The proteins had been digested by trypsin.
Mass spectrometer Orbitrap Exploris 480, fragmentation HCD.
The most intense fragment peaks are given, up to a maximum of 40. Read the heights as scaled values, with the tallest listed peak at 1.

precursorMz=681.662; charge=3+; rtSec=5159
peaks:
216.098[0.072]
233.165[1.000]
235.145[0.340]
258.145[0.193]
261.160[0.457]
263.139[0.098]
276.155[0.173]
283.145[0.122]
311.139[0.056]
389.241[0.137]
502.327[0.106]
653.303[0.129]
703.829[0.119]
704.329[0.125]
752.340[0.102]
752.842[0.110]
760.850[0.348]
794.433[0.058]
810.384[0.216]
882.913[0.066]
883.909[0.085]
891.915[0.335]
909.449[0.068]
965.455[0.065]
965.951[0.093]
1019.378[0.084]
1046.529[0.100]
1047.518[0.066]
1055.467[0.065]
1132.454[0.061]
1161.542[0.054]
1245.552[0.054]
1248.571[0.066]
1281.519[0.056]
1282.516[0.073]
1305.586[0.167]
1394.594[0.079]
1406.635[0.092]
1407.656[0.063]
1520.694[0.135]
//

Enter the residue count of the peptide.
It has 17 residues.

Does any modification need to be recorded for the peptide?
None.

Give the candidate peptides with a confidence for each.
LFYVNTGSDHDYELLEK, secure, 99%

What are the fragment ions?
233.165 [a2]; 261.160 [b2]; 760.850 [y13^2+]; 235.145 [YV-CO internal]; 891.915 [y15^2+]; 810.384 [y14^2+]; 258.145 [y2-H2O]; 276.155 [y2]; 1305.586 [y11]; 389.241 [y3]; 1520.694 [y13]; 653.303 [y11^2+]; 704.329 [y12^2+ iso1]; 283.145 [FY-CO internal]; 703.829 [y12^2+]; 752.842 [y13-NH3^2+ iso1]; 502.327 [y4]; 752.340 [y13-NH3^2+]; 1046.529 [y8]; 263.139 [YV internal]; 965.951 [y16^2+ iso1]; 1406.635 [y12]; 1394.594 [b12-H2O]; 216.098 [NT internal]; 909.449 [y7]; 1248.571 [y10]; 882.913 [y15-H2O^2+]; 965.455 [y16^2+]; 794.433 [y6]; 311.139 [FY internal]; 1161.542 [y9]

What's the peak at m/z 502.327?
Ion: y4. m/z: 502.327. Corresponds to the last 4 residues (LLEK), charge 1+.

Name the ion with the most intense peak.
m/z 233.165 represents a2, namely the first 2 residues (LF), charge 1+, minus CO.

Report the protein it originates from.
Peptidase M28 domain-containing protein (RvY_00736-1, A0A1D1UDU7, Ramazzottius varieornatus), residues 194 to 210.